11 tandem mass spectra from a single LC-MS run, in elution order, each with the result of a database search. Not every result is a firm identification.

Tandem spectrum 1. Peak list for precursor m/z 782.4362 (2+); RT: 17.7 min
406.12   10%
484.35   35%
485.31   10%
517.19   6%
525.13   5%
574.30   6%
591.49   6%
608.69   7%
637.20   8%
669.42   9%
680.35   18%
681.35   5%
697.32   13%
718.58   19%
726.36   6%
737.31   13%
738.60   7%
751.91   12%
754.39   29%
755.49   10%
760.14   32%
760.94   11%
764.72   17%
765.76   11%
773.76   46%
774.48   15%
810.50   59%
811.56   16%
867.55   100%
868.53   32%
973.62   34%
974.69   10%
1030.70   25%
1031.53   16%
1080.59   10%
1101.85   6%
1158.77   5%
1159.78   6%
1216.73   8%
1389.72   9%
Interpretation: KYNQYPTK[Carbamidomethyl]PVIR
Reliability: 0.75
Other possibilities: something unlisted (confidence 0.25)
Peak labels:
406.12   10% "b3"
484.35   35% "y4"
485.31   10% "y4 isotope"
517.19   6% "b4-NH3"
525.13   5% "n/a"
574.30   6% "n/a"
591.49   6% "n/a"
608.69   7% "n/a"
637.20   8% "y10++"
669.42   9% "y5"
680.35   18% "b5-NH3"
681.35   5% "b5-NH3 isotope"
697.32   13% "b5"
718.58   19% "y11++"
726.36   6% "n/a"
737.31   13% "n/a"
738.60   7% "n/a"
751.91   12% "n/a"
754.39   29% "n/a"
755.49   10% "n/a"
760.14   32% "n/a"
760.94   11% "n/a"
764.72   17% "n/a"
765.76   11% "n/a"
773.76   46% "precursor-H2O++"
774.48   15% "n/a"
810.50   59% "n/a"
811.56   16% "n/a"
867.55   100% "y7"
868.53   32% "y7 isotope"
973.62   34% "n/a"
974.69   10% "n/a"
1030.70   25% "y8"
1031.53   16% "y8 isotope"
1080.59   10% "b8"
1101.85   6% "n/a"
1158.77   5% "y9"
1159.78   6% "b9-H2O"
1216.73   8% "n/a"
1389.72   9% "b11"

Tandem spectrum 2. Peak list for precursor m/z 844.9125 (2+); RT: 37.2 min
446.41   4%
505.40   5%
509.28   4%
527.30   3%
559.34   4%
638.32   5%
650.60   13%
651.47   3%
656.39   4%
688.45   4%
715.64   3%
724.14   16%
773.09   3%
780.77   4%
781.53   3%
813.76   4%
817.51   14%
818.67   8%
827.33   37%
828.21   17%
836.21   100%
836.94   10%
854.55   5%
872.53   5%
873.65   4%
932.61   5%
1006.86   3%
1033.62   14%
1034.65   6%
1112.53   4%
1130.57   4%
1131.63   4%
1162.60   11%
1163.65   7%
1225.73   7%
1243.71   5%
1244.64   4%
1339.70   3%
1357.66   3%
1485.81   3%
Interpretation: ELFHETDEEINK[Carbamidomethyl]K
Reliability: 0.55
Other possibilities: ELFHETDEEINKK[Carbamidomethyl] (confidence 0.20); something unlisted (confidence 0.25)
Peak labels for the first candidate:
446.41   4% "y3"
505.40   5% "n/a"
509.28   4% "b4-H2O"
527.30   3% "b4"
559.34   4% "y4"
638.32   5% "b5-H2O"
650.60   13% "y10++"
651.47   3% "n/a"
656.39   4% "b5"
688.45   4% "y5"
715.64   3% "n/a"
724.14   16% "y11++"
773.09   3% "n/a"
780.77   4% "n/a"
781.53   3% "n/a"
813.76   4% "n/a"
817.51   14% "y6"
818.67   8% "y6 isotope"
827.33   37% "n/a"
828.21   17% "n/a"
836.21   100% "precursor-H2O++"
836.94   10% "n/a"
854.55   5% "b7-H2O"
872.53   5% "b7"
873.65   4% "b7 isotope"
932.61   5% "y7"
1006.86   3% "n/a"
1033.62   14% "y8"
1034.65   6% "y8 isotope"
1112.53   4% "b9-H2O"
1130.57   4% "b9"
1131.63   4% "n/a"
1162.60   11% "y9"
1163.65   7% "y9 isotope"
1225.73   7% "b10-H2O"
1243.71   5% "b10"
1244.64   4% "b10 isotope"
1339.70   3% "b11-H2O"
1357.66   3% "b11"
1485.81   3% "n/a"

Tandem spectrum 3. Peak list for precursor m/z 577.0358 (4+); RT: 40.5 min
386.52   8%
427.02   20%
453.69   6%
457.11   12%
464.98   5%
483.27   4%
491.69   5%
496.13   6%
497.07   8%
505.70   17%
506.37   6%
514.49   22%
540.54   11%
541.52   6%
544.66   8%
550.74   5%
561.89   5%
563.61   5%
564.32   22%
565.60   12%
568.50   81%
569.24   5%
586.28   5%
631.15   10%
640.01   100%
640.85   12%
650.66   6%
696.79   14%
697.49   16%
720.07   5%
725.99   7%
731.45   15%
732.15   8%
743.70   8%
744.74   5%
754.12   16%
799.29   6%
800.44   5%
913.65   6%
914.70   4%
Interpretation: IGVHASSFNNPTFTEEQNK[Carbamidomethyl]K
Reliability: 0.20
Other possibilities: IGVHASSFNNPTFTE[Carbamidomethyl]EQNKK (confidence 0.10); IGVHASSFNNPTFTEE[Carbamidomethyl]QNKK (confidence 0.10); something unlisted (confidence 0.60)
Peak labels for the first candidate:
386.52   8% "n/a"
427.02   20% "n/a"
453.69   6% "n/a"
457.11   12% "n/a"
464.98   5% "n/a"
483.27   4% "n/a"
491.69   5% "n/a"
496.13   6% "n/a"
497.07   8% "n/a"
505.70   17% "n/a"
506.37   6% "n/a"
514.49   22% "b10++"
540.54   11% "n/a"
541.52   6% "n/a"
544.66   8% "n/a"
550.74   5% "n/a"
561.89   5% "n/a"
563.61   5% "n/a"
564.32   22% "n/a"
565.60   12% "b6"
568.50   81% "n/a"
569.24   5% "n/a"
586.28   5% "n/a"
631.15   10% "y10-H2O++"
640.01   100% "y10++"
640.85   12% "n/a"
650.66   6% "n/a"
696.79   14% "y11++"
697.49   16% "n/a"
720.07   5% "n/a"
725.99   7% "n/a"
731.45   15% "n/a"
732.15   8% "n/a"
743.70   8% "n/a"
744.74   5% "n/a"
754.12   16% "y12++"
799.29   6% "n/a"
800.44   5% "n/a"
913.65   6% "b9"
914.70   4% "n/a"

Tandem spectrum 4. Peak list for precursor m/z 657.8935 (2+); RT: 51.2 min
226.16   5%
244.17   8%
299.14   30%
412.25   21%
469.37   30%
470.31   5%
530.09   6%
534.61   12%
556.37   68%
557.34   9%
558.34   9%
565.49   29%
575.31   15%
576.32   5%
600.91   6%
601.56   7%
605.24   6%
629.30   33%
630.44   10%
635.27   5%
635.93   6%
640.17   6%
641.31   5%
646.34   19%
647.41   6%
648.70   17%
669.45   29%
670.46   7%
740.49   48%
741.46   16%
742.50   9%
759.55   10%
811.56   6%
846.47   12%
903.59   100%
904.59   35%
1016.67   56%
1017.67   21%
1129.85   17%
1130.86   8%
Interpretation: [Carbamidomethyl]-GAIIYAISPKPK
Reliability: 0.65
Other possibilities: something unlisted (confidence 0.35)
Peak labels:
226.16   5% "y2-H2O"
244.17   8% "y2"
299.14   30% "b3"
412.25   21% "b4"
469.37   30% "y4"
470.31   5% "y4 isotope"
530.09   6% "n/a"
534.61   12% "n/a"
556.37   68% "y5"
557.34   9% "n/a"
558.34   9% "n/a"
565.49   29% "y10++"
575.31   15% "b5"
576.32   5% "b5 isotope"
600.91   6% "y11++"
601.56   7% "n/a"
605.24   6% "n/a"
629.30   33% "n/a"
630.44   10% "n/a"
635.27   5% "n/a"
635.93   6% "n/a"
640.17   6% "n/a"
641.31   5% "n/a"
646.34   19% "b6"
647.41   6% "b6 isotope"
648.70   17% "precursor-H2O++"
669.45   29% "y6"
670.46   7% "y6 isotope"
740.49   48% "y7"
741.46   16% "n/a"
742.50   9% "n/a"
759.55   10% "b7"
811.56   6% "n/a"
846.47   12% "b8"
903.59   100% "y8"
904.59   35% "y8 isotope"
1016.67   56% "y9"
1017.67   21% "y9 isotope"
1129.85   17% "y10"
1130.86   8% "y10 isotope"

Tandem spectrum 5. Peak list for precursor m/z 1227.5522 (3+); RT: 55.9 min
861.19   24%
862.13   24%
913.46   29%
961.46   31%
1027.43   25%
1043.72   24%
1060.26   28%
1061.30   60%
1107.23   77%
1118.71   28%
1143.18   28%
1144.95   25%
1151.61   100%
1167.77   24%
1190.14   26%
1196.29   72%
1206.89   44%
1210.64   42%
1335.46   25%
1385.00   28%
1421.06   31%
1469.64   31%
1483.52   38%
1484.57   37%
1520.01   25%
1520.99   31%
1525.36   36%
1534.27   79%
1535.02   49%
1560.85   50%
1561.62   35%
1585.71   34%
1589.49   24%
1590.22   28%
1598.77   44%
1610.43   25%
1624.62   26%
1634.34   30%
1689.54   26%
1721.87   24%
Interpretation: NDNAAETSNKEATVDAEAQHDAEQ[Deamidated]QVAEAHAEASK
Reliability: 0.25
Other possibilities: NDNAAETSNKEATVDAEAQHDAEQQ[Deamidated]VAEAHAEASK (confidence 0.25); NDNAAETSNKEATVDAEAQHDAEQQVAEAHAEASK isolated at M+1 (confidence 0.20); NDNAAETSNKEATVDAEAQ[Deamidated]HDAEQQVAEAHAEASK (confidence 0.05); something unlisted (confidence 0.25)
Peak labels for the first candidate:
861.19   24% "n/a"
862.13   24% "n/a"
913.46   29% "y9"
961.46   31% "n/a"
1027.43   25% "b10-H2O"
1043.72   24% "n/a"
1060.26   28% "n/a"
1061.30   60% "y20++"
1107.23   77% "n/a"
1118.71   28% "y21++"
1143.18   28% "n/a"
1144.95   25% "n/a"
1151.61   100% "y33+++"
1167.77   24% "n/a"
1190.14   26% "n/a"
1196.29   72% "n/a"
1206.89   44% "b23++"
1210.64   42% "n/a"
1335.46   25% "b25++"
1385.00   28% "b26++"
1421.06   31% "n/a"
1469.64   31% "y14"
1483.52   38% "y28++"
1484.57   37% "n/a"
1520.01   25% "b29++"
1520.99   31% "n/a"
1525.36   36% "n/a"
1534.27   79% "n/a"
1535.02   49% "n/a"
1560.85   50% "b15"
1561.62   35% "n/a"
1585.71   34% "n/a"
1589.49   24% "n/a"
1590.22   28% "n/a"
1598.77   44% "n/a"
1610.43   25% "n/a"
1624.62   26% "b31++ or y31-H2O++"
1634.34   30% "n/a"
1689.54   26% "n/a"
1721.87   24% "y16"

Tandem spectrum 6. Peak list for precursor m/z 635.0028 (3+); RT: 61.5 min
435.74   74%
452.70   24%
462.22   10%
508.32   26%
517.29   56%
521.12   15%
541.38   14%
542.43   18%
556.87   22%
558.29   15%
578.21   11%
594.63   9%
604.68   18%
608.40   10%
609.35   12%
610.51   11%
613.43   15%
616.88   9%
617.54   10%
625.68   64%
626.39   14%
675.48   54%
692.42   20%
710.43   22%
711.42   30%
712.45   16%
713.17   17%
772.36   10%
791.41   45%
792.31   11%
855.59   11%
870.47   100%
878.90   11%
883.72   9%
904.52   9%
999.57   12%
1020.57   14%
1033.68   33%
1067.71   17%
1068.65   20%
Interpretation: HIGTPGEVLEPGQQ[Deamidated]VNVK
Reliability: 0.35
Other possibilities: HIGTPGEVLEPGQ[Deamidated]QVNVK (confidence 0.30); HIGTPGEVLEPGQQVN[Deamidated]VK (confidence 0.20); something unlisted (confidence 0.15)
Peak labels for the first candidate:
435.74   74% "y8++"
452.70   24% "b9++"
462.22   10% "n/a"
508.32   26% "b10-H2O++"
517.29   56% "b10++"
521.12   15% "n/a"
541.38   14% "n/a"
542.43   18% "n/a"
556.87   22% "y10++ or b11-H2O++"
558.29   15% "n/a"
578.21   11% "n/a"
594.63   9% "b12++"
604.68   18% "n/a"
608.40   10% "n/a"
609.35   12% "n/a"
610.51   11% "n/a"
613.43   15% "n/a"
616.88   9% "n/a"
617.54   10% "n/a"
625.68   64% "n/a"
626.39   14% "n/a"
675.48   54% "n/a"
692.42   20% "b7"
710.43   22% "n/a"
711.42   30% "n/a"
712.45   16% "n/a"
713.17   17% "n/a"
772.36   10% "b15++"
791.41   45% "b8"
792.31   11% "b8 isotope"
855.59   11% "n/a"
870.47   100% "y8"
878.90   11% "b17++"
883.72   9% "y17++"
904.52   9% "b9"
999.57   12% "y9"
1020.57   14% "n/a"
1033.68   33% "b10"
1067.71   17% "n/a"
1068.65   20% "n/a"

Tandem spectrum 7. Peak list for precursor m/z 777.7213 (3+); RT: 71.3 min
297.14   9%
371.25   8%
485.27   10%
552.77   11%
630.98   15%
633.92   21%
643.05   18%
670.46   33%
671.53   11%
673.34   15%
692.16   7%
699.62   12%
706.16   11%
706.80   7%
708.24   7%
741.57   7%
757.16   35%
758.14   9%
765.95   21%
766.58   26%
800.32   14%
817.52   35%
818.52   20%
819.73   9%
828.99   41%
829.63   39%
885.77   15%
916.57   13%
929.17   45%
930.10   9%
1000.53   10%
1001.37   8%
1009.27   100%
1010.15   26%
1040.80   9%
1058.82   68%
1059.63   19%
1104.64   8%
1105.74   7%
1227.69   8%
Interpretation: [Carbamidomethyl]-GTVC[Carbamidomethyl]SLGSHDGVGMVFGKPIAGK
Reliability: 0.65
Other possibilities: something unlisted (confidence 0.35)
Peak labels:
297.14   9% "b3-H2O"
371.25   8% "y4-NH3"
485.27   10% "y5"
552.77   11% "y11++"
630.98   15% "y13++"
633.92   21% "b13-H2O++"
643.05   18% "b13++"
670.46   33% "y7"
671.53   11% "y7 isotope"
673.34   15% "y20+++"
692.16   7% "n/a"
699.62   12% "b14-H2O++"
706.16   11% "y21+++"
706.80   7% "n/a"
708.24   7% "b14++"
741.57   7% "n/a"
757.16   35% "y15++"
758.14   9% "n/a"
765.95   21% "n/a"
766.58   26% "n/a"
800.32   14% "n/a"
817.52   35% "y8"
818.52   20% "y8 isotope"
819.73   9% "n/a"
828.99   41% "y17++"
829.63   39% "n/a"
885.77   15% "y18++"
916.57   13% "y9"
929.17   45% "y19++"
930.10   9% "n/a"
1000.53   10% "n/a"
1001.37   8% "n/a"
1009.27   100% "y20++"
1010.15   26% "n/a"
1040.80   9% "n/a"
1058.82   68% "y21++"
1059.63   19% "n/a"
1104.64   8% "y11"
1105.74   7% "n/a"
1227.69   8% "b12"

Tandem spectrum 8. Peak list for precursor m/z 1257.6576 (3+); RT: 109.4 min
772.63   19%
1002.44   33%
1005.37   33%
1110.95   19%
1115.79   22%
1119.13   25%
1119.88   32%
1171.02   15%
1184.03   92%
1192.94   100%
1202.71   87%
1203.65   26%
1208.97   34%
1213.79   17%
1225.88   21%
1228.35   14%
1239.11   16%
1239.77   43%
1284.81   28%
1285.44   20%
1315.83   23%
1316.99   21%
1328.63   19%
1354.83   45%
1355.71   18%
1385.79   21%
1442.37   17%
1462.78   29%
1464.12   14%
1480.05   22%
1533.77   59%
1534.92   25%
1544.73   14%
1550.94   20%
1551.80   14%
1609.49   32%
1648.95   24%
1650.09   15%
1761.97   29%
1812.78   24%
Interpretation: LAQLKEEATQLEPVKQSDIDAFISLNQQENEIK isolated at M+1
Reliability: 0.45
Other possibilities: LAQLKEEATQLEPVKQ[Deamidated]SDIDAFISLNQQENEIK (confidence 0.30); something unlisted (confidence 0.25)
Peak labels for the first candidate:
772.63   19% "n/a"
1002.44   33% "y8"
1005.37   33% "b18++"
1110.95   19% "y19++"
1115.79   22% "y9"
1119.13   25% "b20++"
1119.88   32% "n/a"
1171.02   15% "n/a"
1184.03   92% "n/a"
1192.94   100% "n/a"
1202.71   87% "y10"
1203.65   26% "y10 isotope"
1208.97   34% "y21++ or b32+++"
1213.79   17% "n/a"
1225.88   21% "b11"
1228.35   14% "b22++"
1239.11   16% "n/a"
1239.77   43% "n/a"
1284.81   28% "b23++"
1285.44   20% "n/a"
1315.83   23% "y11"
1316.99   21% "y11 isotope"
1328.63   19% "b24++"
1354.83   45% "b12"
1355.71   18% "b12 isotope"
1385.79   21% "n/a"
1442.37   17% "n/a"
1462.78   29% "y12"
1464.12   14% "n/a"
1480.05   22% "y26++"
1533.77   59% "y13"
1534.92   25% "y13 isotope"
1544.73   14% "y27++"
1550.94   20% "b14"
1551.80   14% "b14 isotope"
1609.49   32% "n/a"
1648.95   24% "y14"
1650.09   15% "y14 isotope"
1761.97   29% "y15"
1812.78   24% "b32++"

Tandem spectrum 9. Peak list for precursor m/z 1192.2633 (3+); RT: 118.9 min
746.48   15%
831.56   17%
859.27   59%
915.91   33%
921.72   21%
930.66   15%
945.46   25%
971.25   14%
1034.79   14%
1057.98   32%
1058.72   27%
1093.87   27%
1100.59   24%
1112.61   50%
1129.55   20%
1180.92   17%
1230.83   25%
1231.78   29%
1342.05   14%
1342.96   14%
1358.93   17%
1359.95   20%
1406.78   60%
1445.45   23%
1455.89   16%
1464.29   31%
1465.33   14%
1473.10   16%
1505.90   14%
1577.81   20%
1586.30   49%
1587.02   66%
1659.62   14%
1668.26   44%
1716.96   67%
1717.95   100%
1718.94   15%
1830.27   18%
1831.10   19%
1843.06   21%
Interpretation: QIYPFNGNKNQALQQLPN[Deamidated]FQTALNAANNEANK
Reliability: 0.45
Other possibilities: QIYPFNGNKNQALQQLPNFQ[Deamidated]TALNAANNEANK (confidence 0.15); QIYPFNGN[Deamidated]KNQALQQLPNFQTALNAANNEANK (confidence 0.05); something unlisted (confidence 0.35)
Peak labels for the first candidate:
746.48   15% "b6-NH3"
831.56   17% "y8"
859.27   59% "y16++"
915.91   33% "y17++"
921.72   21% "n/a"
930.66   15% "n/a"
945.46   25% "y9"
971.25   14% "y18-H2O++"
1034.79   14% "n/a"
1057.98   32% "y29+++"
1058.72   27% "y10"
1093.87   27% "n/a"
1100.59   24% "n/a"
1112.61   50% "n/a"
1129.55   20% "y11"
1180.92   17% "n/a"
1230.83   25% "y12"
1231.78   29% "n/a"
1342.05   14% "n/a"
1342.96   14% "n/a"
1358.93   17% "y13"
1359.95   20% "n/a"
1406.78   60% "y26++"
1445.45   23% "n/a"
1455.89   16% "n/a"
1464.29   31% "n/a"
1465.33   14% "n/a"
1473.10   16% "n/a"
1505.90   14% "y14"
1577.81   20% "n/a"
1586.30   49% "n/a"
1587.02   66% "n/a"
1659.62   14% "n/a"
1668.26   44% "n/a"
1716.96   67% "n/a"
1717.95   100% "y16"
1718.94   15% "y16 isotope"
1830.27   18% "n/a"
1831.10   19% "n/a"
1843.06   21% "n/a"

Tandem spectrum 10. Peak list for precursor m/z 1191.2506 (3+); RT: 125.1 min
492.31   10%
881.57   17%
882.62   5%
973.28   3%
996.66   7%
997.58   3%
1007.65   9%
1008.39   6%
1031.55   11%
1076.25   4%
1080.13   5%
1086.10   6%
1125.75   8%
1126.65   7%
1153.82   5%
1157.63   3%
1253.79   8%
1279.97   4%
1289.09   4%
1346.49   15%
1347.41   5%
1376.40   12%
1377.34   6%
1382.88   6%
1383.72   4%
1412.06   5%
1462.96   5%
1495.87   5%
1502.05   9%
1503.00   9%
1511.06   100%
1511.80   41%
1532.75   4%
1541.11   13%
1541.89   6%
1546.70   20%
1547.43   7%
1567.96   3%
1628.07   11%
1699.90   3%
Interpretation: LGFYAPTAGQEASQLASQYALEKEDYILPGYR plus a sodium ion in place of a proton (+21.982 Da), site not determined
Reliability: 0.40
Other possibilities: something unlisted (confidence 0.60)
Peak labels:
492.31   10% "y4"
881.57   17% "y7"
882.62   5% "y7 isotope"
973.28   3% "y16++"
996.66   7% "y8"
997.58   3% "y8 isotope"
1007.65   9% "y27+++"
1008.39   6% "n/a"
1031.55   11% "y28+++"
1076.25   4% "n/a"
1080.13   5% "n/a"
1086.10   6% "n/a"
1125.75   8% "y9"
1126.65   7% "n/a"
1153.82   5% "y31+++"
1157.63   3% "b11"
1253.79   8% "y10"
1279.97   4% "b24-H2O++"
1289.09   4% "b24++"
1346.49   15% "b25++"
1347.41   5% "n/a"
1376.40   12% "y24++"
1377.34   6% "n/a"
1382.88   6% "y11"
1383.72   4% "y11 isotope"
1412.06   5% "y25++"
1462.96   5% "n/a"
1495.87   5% "y12"
1502.05   9% "y27-H2O++"
1503.00   9% "n/a"
1511.06   100% "y27++"
1511.80   41% "n/a"
1532.75   4% "n/a"
1541.11   13% "b28++"
1541.89   6% "n/a"
1546.70   20% "y28++"
1547.43   7% "n/a"
1567.96   3% "n/a"
1628.07   11% "y29++ or b16"
1699.90   3% "n/a"

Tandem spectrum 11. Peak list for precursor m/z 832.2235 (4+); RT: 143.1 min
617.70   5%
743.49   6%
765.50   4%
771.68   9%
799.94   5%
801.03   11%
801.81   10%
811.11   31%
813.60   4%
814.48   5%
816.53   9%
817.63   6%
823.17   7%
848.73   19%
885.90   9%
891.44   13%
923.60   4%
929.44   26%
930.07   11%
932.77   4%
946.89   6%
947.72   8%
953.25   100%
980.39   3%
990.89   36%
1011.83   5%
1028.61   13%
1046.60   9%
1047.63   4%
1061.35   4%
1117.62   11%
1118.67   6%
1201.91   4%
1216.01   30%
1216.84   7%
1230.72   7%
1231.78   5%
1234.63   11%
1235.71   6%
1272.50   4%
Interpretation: ELLIANQLPVIVHEASATDKLHQLFQVIGK isolated at M+1
Reliability: 0.85
Other possibilities: something unlisted (confidence 0.15)
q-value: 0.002; Stretches of unproven order: E1-L2, N6-Q7, P9-V10, H13-K30
Peak labels:
617.70   5% "n/a"
743.49   6% "n/a"
765.50   4% "b7-NH3"
771.68   9% "n/a"
799.94   5% "n/a"
801.03   11% "n/a"
801.81   10% "n/a"
811.11   31% "y22+++"
813.60   4% "n/a"
814.48   5% "n/a"
816.53   9% "n/a"
817.63   6% "n/a"
823.17   7% "n/a"
848.73   19% "y23+++"
885.90   9% "n/a"
891.44   13% "n/a"
923.60   4% "n/a"
929.44   26% "y25+++"
930.07   11% "n/a"
932.77   4% "n/a"
946.89   6% "n/a"
947.72   8% "n/a"
953.25   100% "y26+++"
980.39   3% "n/a"
990.89   36% "y27+++"
1011.83   5% "y18++"
1028.61   13% "y28+++"
1046.60   9% "n/a"
1047.63   4% "n/a"
1061.35   4% "y19++"
1117.62   11% "y20++"
1118.67   6% "n/a"
1201.91   4% "n/a"
1216.01   30% "y22++"
1216.84   7% "n/a"
1230.72   7% "n/a"
1231.78   5% "n/a"
1234.63   11% "n/a"
1235.71   6% "n/a"
1272.50   4% "y23++"

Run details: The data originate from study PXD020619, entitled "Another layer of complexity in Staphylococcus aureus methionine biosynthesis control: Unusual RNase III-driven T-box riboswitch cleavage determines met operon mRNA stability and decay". Species sampled: Staphylococcus aureus subsp. aureus str. Newman. Conditions of this sample: strain: Newman; material: cells; medium: chemically defined medium without methionine; treatment: methionine addition after methionine deprivation; dose: 10 mM methionine; time: 240 min after methionine addition; method: Orbitrap Elite, label-free. enzyme=trypsin. Fragmentation by CID. Fragment masses are of low resolution, good to about 0.5 m/z.